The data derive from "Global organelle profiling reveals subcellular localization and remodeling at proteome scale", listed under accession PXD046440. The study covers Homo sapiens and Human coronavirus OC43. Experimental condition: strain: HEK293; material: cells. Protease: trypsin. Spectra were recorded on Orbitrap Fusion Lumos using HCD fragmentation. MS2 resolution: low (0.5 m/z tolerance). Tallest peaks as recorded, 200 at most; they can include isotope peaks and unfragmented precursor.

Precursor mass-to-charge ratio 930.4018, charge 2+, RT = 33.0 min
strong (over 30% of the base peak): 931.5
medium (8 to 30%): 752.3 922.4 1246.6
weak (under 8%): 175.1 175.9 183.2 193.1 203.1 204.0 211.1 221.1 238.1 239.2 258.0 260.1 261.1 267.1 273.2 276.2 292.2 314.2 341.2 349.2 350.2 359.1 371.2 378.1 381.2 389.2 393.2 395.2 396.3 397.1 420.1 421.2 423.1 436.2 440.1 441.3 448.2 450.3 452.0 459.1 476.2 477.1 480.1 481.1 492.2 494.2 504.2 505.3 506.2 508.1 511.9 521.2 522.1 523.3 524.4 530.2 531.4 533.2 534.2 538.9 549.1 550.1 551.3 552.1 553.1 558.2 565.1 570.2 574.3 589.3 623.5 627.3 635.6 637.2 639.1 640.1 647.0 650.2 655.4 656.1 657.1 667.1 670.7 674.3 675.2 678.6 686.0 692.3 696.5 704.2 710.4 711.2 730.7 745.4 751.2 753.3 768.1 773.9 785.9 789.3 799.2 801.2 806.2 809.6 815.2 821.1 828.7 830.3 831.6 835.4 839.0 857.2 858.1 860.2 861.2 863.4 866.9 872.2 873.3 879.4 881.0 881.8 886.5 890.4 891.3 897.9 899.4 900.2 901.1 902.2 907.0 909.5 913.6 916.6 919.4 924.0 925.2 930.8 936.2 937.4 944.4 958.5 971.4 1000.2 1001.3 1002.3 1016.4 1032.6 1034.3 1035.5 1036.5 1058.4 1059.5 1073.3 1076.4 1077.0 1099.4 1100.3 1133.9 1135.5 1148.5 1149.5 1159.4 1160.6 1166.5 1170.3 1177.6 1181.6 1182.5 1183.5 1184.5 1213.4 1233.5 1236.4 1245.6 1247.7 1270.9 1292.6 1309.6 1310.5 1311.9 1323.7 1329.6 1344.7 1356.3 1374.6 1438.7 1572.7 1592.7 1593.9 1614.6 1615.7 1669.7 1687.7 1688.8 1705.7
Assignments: 522.1 y4; 637.2 y5; 752.3 y6; 899.4 y7; 1000.2 y8; 1099.4 y9; 1309.6 y11; 655.4 y11^2; 203.1 b2; 260.1 b3; 423.1 b4; 551.3 b5; 1292.6 y11-17; 533.2 b5-18; 395.2 a4; 1310.5 a12; 753.3 y6 iso1
Possible sequences:
#1 AMGYQPLVTM(+15.99)DDAM(+15.99)ER [99%]
Modified residues: oxidation on M10 and oxidation on M14 | Calculated monoisotopic mass: 1858.7900 Da | Mass error: -0.5 ppm | Source protein: Sterol-4-alpha-carboxylate 3-dehydrogenase, decarboxylating (NSDHL, Q15738) | Residues: 346-361 | Species: Homo sapiens | Neutral mass: 1858.789 Da